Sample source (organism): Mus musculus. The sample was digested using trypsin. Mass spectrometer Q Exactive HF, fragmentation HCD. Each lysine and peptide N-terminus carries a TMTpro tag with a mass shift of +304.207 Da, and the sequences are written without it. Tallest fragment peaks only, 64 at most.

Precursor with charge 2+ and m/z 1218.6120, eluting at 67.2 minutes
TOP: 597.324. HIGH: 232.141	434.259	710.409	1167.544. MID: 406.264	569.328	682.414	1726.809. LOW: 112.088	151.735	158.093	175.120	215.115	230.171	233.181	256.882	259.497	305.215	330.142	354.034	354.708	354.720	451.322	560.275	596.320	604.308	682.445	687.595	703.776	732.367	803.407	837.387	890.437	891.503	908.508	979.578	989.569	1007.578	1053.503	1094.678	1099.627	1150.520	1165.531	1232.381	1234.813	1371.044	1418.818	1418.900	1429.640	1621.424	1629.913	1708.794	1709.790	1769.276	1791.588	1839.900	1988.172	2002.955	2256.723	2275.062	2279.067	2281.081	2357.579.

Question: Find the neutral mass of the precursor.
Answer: The expression (m/z − 1.00728) × 2 evaluates to 2435.209 Da.

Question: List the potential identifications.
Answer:
1. EYIPTVFDNYSAQSAVDGR | 0.99

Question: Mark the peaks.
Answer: 175.120 -> y1, 232.141 -> y2, 604.308 -> y6, 732.367 -> y7, 803.407 -> y8, 890.437 -> y9, 1053.503 -> y10, 1167.544 -> y11, 1429.640 -> y13, 1726.809 -> y16, 1839.900 -> y17, 2002.955 -> y18, 434.259 -> b1, 597.324 -> b2, 710.409 -> b3, 908.508 -> b5, 1007.578 -> b6, 158.093 -> y1-17, 215.115 -> y2-17, 330.142 -> y3-17, 1150.520 -> y11-17, 1708.794 -> y16-18, 1709.790 -> y16-17, 989.569 -> b6-18, 406.264 -> a1, 569.328 -> a2, 682.414 -> a3, 979.578 -> a6, 560.275 -> PTVFD internal, 112.088 -> immonium R-17, 305.215 -> whole tag

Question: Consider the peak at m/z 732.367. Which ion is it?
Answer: m/z 732.367 is labelled y7, which refers to the last 7 residues (QSAVDGR), charge 1+.

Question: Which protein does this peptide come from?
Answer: Rho-related GTP-binding protein RhoG (Rhog, P84096), residues 31 to 49.

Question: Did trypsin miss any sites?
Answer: None were missed.

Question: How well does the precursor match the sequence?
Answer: Since the calculated m/z is 1218.6038, the error works out to +6.8 ppm.